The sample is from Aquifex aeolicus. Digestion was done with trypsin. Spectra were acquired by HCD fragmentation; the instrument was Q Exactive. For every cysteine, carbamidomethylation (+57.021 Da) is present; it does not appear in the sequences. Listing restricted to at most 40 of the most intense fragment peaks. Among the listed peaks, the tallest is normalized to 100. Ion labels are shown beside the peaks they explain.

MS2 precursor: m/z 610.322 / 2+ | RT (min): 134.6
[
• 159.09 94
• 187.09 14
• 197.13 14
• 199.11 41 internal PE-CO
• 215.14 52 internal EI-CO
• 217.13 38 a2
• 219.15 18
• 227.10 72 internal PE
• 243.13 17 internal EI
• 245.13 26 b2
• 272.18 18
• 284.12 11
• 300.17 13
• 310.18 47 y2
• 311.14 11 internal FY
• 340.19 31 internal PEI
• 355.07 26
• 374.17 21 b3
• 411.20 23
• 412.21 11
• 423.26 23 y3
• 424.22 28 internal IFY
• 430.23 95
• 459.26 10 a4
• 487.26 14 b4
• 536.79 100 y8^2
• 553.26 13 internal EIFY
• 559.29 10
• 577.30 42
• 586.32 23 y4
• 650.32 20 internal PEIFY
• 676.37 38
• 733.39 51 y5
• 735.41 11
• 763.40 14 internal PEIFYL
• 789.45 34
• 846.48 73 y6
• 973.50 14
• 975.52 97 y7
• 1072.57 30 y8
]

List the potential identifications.
FPEIFYLYK, confident, 99%

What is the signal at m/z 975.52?
m/z 975.52 is identified as y7, representing the last 7 residues (EIFYLYK), charge 1+.